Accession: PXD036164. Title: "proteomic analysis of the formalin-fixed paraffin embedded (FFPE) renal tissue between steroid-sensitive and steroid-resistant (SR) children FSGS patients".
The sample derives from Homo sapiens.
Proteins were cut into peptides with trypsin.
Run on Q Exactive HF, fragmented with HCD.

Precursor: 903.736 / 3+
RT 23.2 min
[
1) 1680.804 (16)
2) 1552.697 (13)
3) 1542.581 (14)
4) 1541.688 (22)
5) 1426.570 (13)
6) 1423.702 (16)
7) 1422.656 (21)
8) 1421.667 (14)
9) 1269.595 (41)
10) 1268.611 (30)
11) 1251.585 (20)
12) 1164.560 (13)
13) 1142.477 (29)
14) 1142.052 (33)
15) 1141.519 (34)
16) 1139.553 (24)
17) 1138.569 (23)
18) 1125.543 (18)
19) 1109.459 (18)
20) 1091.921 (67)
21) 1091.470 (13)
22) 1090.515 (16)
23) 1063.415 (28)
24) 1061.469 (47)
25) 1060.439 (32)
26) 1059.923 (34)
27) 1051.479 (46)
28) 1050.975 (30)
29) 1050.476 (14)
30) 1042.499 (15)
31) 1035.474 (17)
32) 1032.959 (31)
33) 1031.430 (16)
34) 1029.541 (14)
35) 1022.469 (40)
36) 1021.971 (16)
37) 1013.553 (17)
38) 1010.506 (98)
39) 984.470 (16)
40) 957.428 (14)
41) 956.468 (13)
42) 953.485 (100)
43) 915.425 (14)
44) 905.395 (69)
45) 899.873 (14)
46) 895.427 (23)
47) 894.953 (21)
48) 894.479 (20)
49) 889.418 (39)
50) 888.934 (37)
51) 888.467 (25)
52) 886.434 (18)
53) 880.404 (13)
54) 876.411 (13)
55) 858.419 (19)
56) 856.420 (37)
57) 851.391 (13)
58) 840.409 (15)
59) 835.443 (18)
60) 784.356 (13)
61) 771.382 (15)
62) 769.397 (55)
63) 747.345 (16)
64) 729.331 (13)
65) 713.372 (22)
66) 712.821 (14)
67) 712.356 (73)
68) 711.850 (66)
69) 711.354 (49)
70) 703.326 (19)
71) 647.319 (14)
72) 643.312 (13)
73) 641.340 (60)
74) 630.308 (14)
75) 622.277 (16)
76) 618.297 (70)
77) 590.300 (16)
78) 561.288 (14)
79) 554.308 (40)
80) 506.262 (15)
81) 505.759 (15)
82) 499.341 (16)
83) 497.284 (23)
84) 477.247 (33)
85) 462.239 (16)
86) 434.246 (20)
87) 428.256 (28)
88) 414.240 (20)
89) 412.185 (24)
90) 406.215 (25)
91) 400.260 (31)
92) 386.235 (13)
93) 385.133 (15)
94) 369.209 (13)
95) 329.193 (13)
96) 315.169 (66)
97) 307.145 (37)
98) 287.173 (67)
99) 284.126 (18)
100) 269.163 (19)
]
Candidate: GSGIIVGPDDSAVDM[Oxidation]DEC[Carbamidomethyl]KEPDVC[Carbamidomethyl]K
Confidence: 0.90
Chemical formula: C109H177N29O45S3; Calculated monoisotopic mass: 2708.1615 Da; Intensity explained: 20%; Bond coverage: 11 of 24; Protein match: Fibrillin-1 (FBN1, P35555); Residues: 2114-2138
Matched peaks:
- 307.145: y2
- 406.215: y3
- 618.297: y5
- 747.345: y6
- 1035.474: y8
- 1426.570: y11
- 899.873: y15++
- 1063.415: y18++
- 1091.921: y19++
- 315.169: b4
- 428.256: b5
- 729.331: y6-H2O
- 858.419: y7-NH3
- 1031.430: y18-CH4SO++
- 287.173: a4
- 400.260: a5